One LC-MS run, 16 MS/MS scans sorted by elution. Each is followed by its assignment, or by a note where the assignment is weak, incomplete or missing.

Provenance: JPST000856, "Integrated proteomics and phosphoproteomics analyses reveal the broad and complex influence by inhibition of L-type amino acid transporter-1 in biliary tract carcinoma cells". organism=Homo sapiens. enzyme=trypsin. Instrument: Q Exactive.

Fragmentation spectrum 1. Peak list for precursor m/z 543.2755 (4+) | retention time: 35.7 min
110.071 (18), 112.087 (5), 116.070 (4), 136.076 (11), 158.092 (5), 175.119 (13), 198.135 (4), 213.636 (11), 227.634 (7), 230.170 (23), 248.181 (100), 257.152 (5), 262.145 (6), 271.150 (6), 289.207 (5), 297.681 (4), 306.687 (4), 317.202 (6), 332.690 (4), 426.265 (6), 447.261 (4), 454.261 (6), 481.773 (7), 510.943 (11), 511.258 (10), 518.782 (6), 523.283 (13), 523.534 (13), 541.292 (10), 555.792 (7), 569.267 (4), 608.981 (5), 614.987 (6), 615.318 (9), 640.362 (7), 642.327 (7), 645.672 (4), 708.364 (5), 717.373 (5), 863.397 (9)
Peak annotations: 175.119 y1, 317.202 b1, 454.261 b2, 227.634 b2(2+), 541.292 b3, 271.150 b3(2+), 640.362 b4, 447.261 b6(2+), 158.092 y1-NH3, 523.283 b3-H2O, 262.145 b3-H2O(2+), 481.773 b7-H3PO4(2+), 289.207 a1, 426.265 a2, 110.071 immonium H, 112.087 immonium R-NH3, 136.076 immonium Y, 230.170 tag ion
Peptide candidates:
1. [+229.1629]-SHSVPRS[+79.9663]PSQGSYSRAR isolated at M+2 (leaning, 65%)
2. [+229.1629]-SHSVPRSPSQGSYS[+79.9663]RAR isolated at M+2 (doubtful, 5%)
3. none of these (doubtful, 30%)
The fragments leave the site open.

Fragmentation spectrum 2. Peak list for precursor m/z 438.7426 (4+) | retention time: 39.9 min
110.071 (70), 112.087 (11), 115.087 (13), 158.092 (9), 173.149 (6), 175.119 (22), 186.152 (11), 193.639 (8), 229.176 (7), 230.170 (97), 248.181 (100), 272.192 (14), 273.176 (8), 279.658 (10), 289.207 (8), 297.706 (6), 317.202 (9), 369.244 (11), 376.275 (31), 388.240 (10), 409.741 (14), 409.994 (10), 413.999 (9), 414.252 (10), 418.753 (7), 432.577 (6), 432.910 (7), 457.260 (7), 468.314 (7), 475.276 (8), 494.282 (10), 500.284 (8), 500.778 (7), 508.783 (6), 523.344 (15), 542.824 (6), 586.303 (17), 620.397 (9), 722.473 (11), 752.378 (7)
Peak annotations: 376.275 y1, 523.344 y2, 620.397 y3, 193.639 b1(2+), 468.314 b2-NH3, 413.999 parent-H3PO4(4+), 110.071 immonium H, 112.087 immonium R-NH3, 230.170 tag ion, 414.252 parent-H3PO4(4+) M+1
Peptide candidates:
1. [+229.1629]-RVHT[+79.9663]GDRPFK[+229.1629] isolated at M+1 (leaning, 65%)
2. none of these (doubtful, 35%)

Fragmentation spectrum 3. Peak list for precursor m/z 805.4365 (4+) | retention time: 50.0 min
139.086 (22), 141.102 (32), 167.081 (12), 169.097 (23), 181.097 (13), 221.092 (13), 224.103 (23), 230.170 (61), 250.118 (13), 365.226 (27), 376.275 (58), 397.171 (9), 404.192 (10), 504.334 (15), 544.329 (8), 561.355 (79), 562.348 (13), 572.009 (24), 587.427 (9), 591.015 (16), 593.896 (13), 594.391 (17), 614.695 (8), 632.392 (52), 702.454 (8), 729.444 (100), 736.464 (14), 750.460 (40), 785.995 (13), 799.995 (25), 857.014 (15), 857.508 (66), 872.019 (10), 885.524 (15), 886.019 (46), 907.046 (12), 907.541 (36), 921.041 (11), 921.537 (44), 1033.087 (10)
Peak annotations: 376.275 y1, 504.334 y2, 561.355 y3, 632.392 y4, 729.444 y5, 365.226 y5(2+), 587.427 b1, 702.454 b2, 594.391 b4(2+), 750.460 b7(2+), 799.995 b8(2+), 857.014 b9(2+), 885.524 b10(2+), 921.041 b11(2+), 544.329 y3-NH3, 141.102 AP-CO internal, 169.097 AP internal, 230.170 tag ion, 857.508 b9(2+) M+1, 886.019 b10(2+) M+1, 921.537 b11(2+) M+1
Peptide candidates:
1. [+229.1629]-K[+229.1629]N[+0.9840]QK[+229.1629]PSQVNGAPGS[+79.9663]PTEPAGQK[+229.1629] isolated at M+1 (fairly confident, 85%)
2. none of these (doubtful, 15%)

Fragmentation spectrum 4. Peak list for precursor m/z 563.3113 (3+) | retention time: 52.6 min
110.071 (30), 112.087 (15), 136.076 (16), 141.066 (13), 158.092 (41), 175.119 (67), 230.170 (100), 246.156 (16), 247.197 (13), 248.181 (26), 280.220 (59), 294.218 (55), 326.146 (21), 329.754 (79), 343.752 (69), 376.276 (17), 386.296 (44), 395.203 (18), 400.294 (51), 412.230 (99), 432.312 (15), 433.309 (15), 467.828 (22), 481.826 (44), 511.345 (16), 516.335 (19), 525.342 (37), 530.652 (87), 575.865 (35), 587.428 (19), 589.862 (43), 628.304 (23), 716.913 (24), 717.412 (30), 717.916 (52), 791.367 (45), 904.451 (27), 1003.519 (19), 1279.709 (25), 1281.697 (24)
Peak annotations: 175.119 y1, 246.156 y2, 587.428 b1, 294.218 b1(2+), 343.752 b2(2+), 400.294 b3(2+), 481.826 b4(2+), 525.342 b5(2+), 589.862 b6(2+), 158.092 y1-NH3, 412.230 y4-H3PO4, 628.304 y6-H3PO4, 791.367 y7-H3PO4, 904.451 y8-H3PO4, 1003.519 y9-H3PO4, 516.335 b5-H2O(2+), 530.652 parent-H3PO4(3+), 112.087 immonium R-NH3, 136.076 immonium Y, 230.170 tag ion
Peptide candidates:
1. [+229.1629]-K[+229.1629]VIYSQ[+0.9840]PS[+79.9663]AR (fairly confident, 90%)

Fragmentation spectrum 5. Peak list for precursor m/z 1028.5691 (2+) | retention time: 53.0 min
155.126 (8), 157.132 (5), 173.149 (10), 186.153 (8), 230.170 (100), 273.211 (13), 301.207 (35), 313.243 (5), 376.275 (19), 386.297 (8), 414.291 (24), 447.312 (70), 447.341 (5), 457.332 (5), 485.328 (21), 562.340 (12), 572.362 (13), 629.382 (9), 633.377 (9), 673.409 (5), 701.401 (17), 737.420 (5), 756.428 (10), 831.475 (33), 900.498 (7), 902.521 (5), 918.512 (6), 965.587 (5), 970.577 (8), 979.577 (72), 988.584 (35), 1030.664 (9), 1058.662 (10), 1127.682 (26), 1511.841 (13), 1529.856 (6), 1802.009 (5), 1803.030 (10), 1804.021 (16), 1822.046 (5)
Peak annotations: 376.275 y1, 447.312 y2, 562.340 y3, 633.377 y4, 831.475 y6, 301.207 b1, 414.291 b2, 485.328 b3, 572.362 b4, 701.401 b5, 1058.662 b6, 900.498 y7-H3PO4, 629.382 y8-H3PO4(2+), 737.420 y10-H3PO4(2+), 1127.682 b7-H3PO4, 1511.841 b11-H3PO4, 756.428 b11-H3PO4(2+), 273.211 a1, 386.297 a2, 457.332 a3, 673.409 a5, 1030.664 a6, 979.577 parent-H3PO4(2+), 230.170 tag ion
Peptide candidates:
1. [+229.1629]-ALASEK[+229.1629]S[+79.9663]PTADAK[+229.1629] (confident, 99%)

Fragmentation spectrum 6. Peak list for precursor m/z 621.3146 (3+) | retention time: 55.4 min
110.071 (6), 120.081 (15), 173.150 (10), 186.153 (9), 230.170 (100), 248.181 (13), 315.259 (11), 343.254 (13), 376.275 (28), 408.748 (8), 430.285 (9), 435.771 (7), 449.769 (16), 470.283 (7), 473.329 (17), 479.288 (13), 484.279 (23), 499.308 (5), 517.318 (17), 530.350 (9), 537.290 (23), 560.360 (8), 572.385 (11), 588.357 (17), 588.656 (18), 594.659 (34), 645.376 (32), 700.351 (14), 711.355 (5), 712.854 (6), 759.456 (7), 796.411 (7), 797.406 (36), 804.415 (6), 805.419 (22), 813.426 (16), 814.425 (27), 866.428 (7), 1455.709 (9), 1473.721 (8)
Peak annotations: 376.275 y1, 343.254 b1, 430.285 b2, 517.318 b3, 588.357 b4, 645.376 b5, 449.769 b7(2+), 499.308 b3-H2O, 484.279 b8-H3PO4(2+), 315.259 a1, 560.360 a4, 230.170 tag ion
Peptide candidates:
1. [+229.1629]-LSSAGPRS[+79.9663]PYC[+57.0215]K[+229.1629] isolated at M+1 (fairly confident, 90%)

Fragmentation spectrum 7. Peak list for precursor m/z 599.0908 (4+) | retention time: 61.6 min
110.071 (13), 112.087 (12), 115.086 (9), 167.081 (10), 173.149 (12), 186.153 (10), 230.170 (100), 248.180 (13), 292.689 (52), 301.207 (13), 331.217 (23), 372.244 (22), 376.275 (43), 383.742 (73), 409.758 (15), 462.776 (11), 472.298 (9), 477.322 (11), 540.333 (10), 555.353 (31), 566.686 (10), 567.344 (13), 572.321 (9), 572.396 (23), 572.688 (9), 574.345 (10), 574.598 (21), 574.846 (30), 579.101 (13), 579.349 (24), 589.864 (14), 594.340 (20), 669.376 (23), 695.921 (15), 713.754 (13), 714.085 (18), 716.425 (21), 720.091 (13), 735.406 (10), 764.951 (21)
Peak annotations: 376.275 y1, 477.322 y2, 735.406 y4, 716.425 y8(2+), 331.217 b1, 292.689 b3(2+), 764.951 b9(2+), 567.344 b3-NH3, 383.742 b5-H3PO4(2+), 574.345 parent-H3PO4(4+), 594.340 parent-H2O(4+), 112.087 immonium R-NH3, 230.170 tag ion, 574.598 parent-H3PO4(4+) M+1, 574.846 parent-H3PO4(4+) M+2
Peptide candidates:
1. [+229.1629]-TPRIS[+79.9663]PPIK[+229.1629]EEETK[+229.1629] isolated at M+1 (confident, 98%)

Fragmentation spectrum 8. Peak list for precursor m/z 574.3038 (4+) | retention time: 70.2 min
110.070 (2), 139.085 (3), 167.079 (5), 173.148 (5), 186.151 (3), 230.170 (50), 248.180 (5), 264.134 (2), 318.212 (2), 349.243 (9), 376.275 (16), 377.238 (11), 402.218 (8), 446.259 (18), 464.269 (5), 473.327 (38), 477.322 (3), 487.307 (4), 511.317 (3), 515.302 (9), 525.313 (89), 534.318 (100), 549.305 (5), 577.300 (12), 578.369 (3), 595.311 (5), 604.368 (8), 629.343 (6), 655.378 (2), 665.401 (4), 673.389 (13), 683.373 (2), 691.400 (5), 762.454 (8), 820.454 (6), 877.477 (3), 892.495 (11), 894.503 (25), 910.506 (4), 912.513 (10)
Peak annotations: 376.275 y1, 477.322 y2, 578.369 y3, 665.401 y4, 762.454 y5, 402.218 b2, 515.302 b3, 629.343 b4, 487.307 a3, 230.170 tag ion
Peptide candidates:
1. [+229.1629]-DGLNQTTIPVS[+79.9663]PPSTTK[+229.1629] (tentative, 45%)
2. [+229.1629]-DGLNQT[+79.9663]TIPVSPPSTTK[+229.1629] (doubtful, 30%)
3. [+229.1629]-DGLNQTT[+79.9663]IPVSPPSTTK[+229.1629] (doubtful, 15%)
The fragments leave the site open.

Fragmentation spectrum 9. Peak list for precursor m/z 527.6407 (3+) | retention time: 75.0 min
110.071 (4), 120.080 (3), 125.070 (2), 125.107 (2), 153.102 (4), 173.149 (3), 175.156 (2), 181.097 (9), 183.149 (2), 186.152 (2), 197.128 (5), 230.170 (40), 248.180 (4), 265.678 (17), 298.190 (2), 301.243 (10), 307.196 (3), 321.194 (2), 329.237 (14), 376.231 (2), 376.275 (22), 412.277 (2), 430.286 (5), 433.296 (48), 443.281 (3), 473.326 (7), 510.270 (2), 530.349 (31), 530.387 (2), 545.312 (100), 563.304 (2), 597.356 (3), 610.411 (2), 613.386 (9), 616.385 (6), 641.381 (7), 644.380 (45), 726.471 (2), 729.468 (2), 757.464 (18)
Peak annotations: 376.275 y1, 433.296 y2, 530.349 y3, 265.678 y3(2+), 329.237 b1, 430.286 b2, 545.312 b3, 644.380 b4, 757.464 b5, 613.386 y4-H3PO4, 307.196 y4-H3PO4(2+), 726.471 y5-H3PO4, 412.277 b2-H2O, 301.243 a1, 616.385 a4, 729.468 a5, 230.170 tag ion
Peptide candidates:
1. [+229.1629]-VTN[+0.9840]VLIT[+79.9663]PGK[+229.1629] (fairly confident, 90%)

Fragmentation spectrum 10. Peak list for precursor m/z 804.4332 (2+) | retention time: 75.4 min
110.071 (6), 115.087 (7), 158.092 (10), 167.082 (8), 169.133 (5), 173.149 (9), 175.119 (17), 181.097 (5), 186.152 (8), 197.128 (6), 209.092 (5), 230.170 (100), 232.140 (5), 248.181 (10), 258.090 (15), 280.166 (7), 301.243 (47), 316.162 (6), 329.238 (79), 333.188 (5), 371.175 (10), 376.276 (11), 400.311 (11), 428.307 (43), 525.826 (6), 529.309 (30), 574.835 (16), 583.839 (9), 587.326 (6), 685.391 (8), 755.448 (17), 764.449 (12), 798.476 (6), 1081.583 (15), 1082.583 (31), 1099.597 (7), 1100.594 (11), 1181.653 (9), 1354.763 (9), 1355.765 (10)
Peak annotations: 175.119 y1, 232.140 y2, 333.188 y3, 529.309 y5, 329.238 b1, 428.307 b2, 685.391 b4, 798.476 b5, 158.092 y1-NH3, 316.162 y3-NH3, 1081.583 y10-H3PO4, 301.243 a1, 400.311 a2, 169.133 VP-CO internal, 197.128 VP internal, 258.090 PC[+57.0215] internal, 371.175 PC[+57.0215]L internal, 230.170 tag ion, 1082.583 y10-H3PO4 M+1
Peptide candidates:
1. [+229.1629]-VVPC[+57.0215]LVT[+79.9663]PVTGR isolated at M+1 (confident, 99%)

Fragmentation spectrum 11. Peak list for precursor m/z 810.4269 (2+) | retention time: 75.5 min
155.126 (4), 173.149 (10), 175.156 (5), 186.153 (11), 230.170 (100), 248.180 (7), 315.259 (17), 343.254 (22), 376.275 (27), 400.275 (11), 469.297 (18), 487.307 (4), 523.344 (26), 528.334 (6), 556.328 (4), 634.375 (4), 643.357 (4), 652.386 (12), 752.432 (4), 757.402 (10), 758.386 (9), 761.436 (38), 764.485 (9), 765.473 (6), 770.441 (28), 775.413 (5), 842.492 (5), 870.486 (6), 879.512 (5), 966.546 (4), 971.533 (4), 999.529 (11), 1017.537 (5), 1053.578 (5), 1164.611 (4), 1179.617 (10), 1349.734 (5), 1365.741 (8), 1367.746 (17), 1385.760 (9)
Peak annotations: 376.275 y1, 523.344 y2, 652.386 y3, 765.473 y4, 879.512 y5, 343.254 b1, 400.275 b2, 487.307 b3, 634.375 y3-H2O, 1179.617 y9-H3PO4, 469.297 b3-H2O, 556.328 b4-H2O, 643.357 b5-H3PO4, 757.402 b6-H3PO4, 870.486 b7-H3PO4, 999.529 b8-H3PO4, 315.259 a1, 761.436 parent-H3PO4(2+), 230.170 tag ion
Peptide candidates:
1. [+229.1629]-LGSSS[+79.9663]NLQ[+0.9840]FK[+229.1629] (fairly confident, 90%)

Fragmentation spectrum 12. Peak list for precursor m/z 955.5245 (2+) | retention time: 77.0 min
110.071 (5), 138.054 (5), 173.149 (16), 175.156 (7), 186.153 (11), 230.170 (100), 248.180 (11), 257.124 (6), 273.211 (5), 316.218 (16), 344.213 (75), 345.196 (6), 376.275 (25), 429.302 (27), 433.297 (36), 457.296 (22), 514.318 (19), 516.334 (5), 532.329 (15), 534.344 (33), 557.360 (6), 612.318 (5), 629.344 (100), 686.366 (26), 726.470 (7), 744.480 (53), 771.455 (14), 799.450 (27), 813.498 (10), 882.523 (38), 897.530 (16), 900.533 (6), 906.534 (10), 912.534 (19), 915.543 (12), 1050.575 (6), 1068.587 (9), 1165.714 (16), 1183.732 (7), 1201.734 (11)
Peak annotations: 376.275 y1, 433.297 y2, 534.344 y3, 744.480 y5, 344.213 b1, 457.296 b2, 514.318 b3, 629.344 b4, 686.366 b5, 799.450 b6, 912.534 b7, 516.334 y3-H2O, 726.470 y5-H2O, 813.498 y6-H2O, 900.533 y7-H3PO4, 1183.732 y10-H3PO4, 612.318 b4-NH3, 1068.587 b9-H3PO4, 316.218 a1, 429.302 a2, 771.455 a6, 906.534 parent-H3PO4(2+), 230.170 tag ion
Peptide candidates:
1. [+229.1629]-NIGN[+0.9840]GIIS[+79.9663]SPLTGK[+229.1629] (fairly confident, 90%)

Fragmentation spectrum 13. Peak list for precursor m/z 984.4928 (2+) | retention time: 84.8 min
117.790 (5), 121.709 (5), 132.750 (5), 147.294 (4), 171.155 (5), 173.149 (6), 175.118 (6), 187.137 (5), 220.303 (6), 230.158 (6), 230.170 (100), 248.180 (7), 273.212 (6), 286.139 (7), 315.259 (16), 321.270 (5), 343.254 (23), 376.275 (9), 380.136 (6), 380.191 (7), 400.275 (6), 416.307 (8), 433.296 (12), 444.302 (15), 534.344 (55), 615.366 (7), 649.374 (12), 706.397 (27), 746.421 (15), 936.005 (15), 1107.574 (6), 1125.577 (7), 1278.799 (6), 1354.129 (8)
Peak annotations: 376.275 y1, 433.296 y2, 534.344 y3, 649.374 y4, 746.421 y5, 343.254 b1, 444.302 b2, 706.397 b4, 315.259 a1, 416.307 a2, 230.170 tag ion
Peptide candidates:
1. [+229.1629]-LTFDT[+79.9663]TFSPN[+0.9840]TGK[+229.1629] (leaning, 80%)
2. none of these (doubtful, 20%)

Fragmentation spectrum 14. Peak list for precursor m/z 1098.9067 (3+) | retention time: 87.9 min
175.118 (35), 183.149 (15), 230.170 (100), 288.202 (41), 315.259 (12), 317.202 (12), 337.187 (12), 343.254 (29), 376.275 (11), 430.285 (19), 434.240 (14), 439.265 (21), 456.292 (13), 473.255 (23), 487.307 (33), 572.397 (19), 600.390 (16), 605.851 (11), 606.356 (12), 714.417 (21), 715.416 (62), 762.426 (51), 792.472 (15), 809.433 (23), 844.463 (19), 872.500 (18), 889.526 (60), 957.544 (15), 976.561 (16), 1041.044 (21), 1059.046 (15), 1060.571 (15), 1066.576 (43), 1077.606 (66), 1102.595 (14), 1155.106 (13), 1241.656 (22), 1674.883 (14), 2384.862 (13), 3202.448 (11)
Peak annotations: 175.118 y1, 456.292 y4, 792.472 y8, 889.526 y9, 976.561 y10, 1077.606 y11, 343.254 b1, 430.285 b2, 487.307 b3, 600.390 b4, 715.416 b5, 844.463 b6, 957.544 b7, 605.851 b9(2+), 439.265 y4-NH3, 872.500 y9-NH3, 1060.571 y11-NH3, 762.426 b12-H3PO4(2+), 315.259 a1, 572.397 a4, 337.187 PPAA internal, 434.240 PPPAA internal, 230.170 tag ion, 606.356 b9(2+) M+1
Peptide candidates:
1. [+229.1629]-LSGIN[+0.9840]EIPRPFS[+79.9663]PPVTSNTSPPPAAPLAR isolated at M+1 (fairly confident, 90%)

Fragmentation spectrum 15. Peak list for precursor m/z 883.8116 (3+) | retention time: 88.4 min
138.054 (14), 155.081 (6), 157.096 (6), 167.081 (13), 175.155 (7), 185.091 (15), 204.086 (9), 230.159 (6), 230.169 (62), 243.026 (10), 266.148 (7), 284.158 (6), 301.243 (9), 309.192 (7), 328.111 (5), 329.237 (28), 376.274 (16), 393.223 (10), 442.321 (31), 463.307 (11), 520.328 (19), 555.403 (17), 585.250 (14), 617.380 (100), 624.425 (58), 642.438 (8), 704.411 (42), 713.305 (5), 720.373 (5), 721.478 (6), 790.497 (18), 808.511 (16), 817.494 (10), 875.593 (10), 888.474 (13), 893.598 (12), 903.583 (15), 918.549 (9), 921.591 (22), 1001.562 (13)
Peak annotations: 376.274 y1, 463.307 y2, 520.328 y3, 617.380 y4, 309.192 y4(2+), 704.411 y5, 817.494 y6, 918.549 y7, 329.237 b1, 442.321 b2, 555.403 b3, 624.425 b4-H3PO4, 721.478 b5-H3PO4, 808.511 b6-H3PO4, 888.474 b6-H2O, 921.591 b7-H3PO4, 1001.562 b7-H2O, 301.243 a1, 155.081 PG internal, 157.096 VG internal, 167.081 PS-H2O internal, 185.091 PS internal, 266.148 PSV-H2O internal, 284.158 PSV internal, 230.169 tag ion
Peptide candidates:
1. [+229.1629]-VLLS[+79.9663]PSIPSVGQDQTLSPGSK[+229.1629] isolated at M+1 (fairly confident, 90%)
2. [+229.1629]-VLLSPS[+79.9663]IPSVGQDQTLSPGSK[+229.1629] isolated at M+1 (doubtful, 5%)
The fragments leave the site open.

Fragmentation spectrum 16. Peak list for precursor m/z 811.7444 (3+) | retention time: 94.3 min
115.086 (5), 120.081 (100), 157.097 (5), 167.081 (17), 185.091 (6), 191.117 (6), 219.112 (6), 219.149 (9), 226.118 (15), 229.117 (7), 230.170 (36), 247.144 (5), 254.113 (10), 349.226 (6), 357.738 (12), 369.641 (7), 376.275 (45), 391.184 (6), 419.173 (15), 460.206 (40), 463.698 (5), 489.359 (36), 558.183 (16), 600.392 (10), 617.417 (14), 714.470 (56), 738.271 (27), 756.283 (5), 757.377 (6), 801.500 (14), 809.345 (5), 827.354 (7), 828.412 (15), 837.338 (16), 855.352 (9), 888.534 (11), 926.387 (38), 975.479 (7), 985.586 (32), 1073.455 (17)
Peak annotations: 376.275 y1, 489.359 y2, 617.417 y3, 714.470 y4, 357.738 y4(2+), 801.500 y5, 888.534 y6, 985.586 y7, 600.392 y3-NH3, 349.226 y4-NH3(2+), 157.097 SP-CO internal, 167.081 SP-H2O internal, 185.091 SP internal, 191.117 AF-CO internal, 219.112 AF internal, 219.149 FV-CO internal, 226.118 PQ internal, 229.117 VE internal, 247.144 FV internal, 120.081 immonium F, 230.170 tag ion
Peptide candidates:
1. [+229.1629]-C[+57.0215]SPT[+79.9663]VAFVEFPSSPQLK[+229.1629] isolated at M+1 (tentative, 45%)
2. [+229.1629]-C[+57.0215]S[+79.9663]PTVAFVEFPSSPQLK[+229.1629] isolated at M+1 (tentative, 45%)
The fragments leave the site open.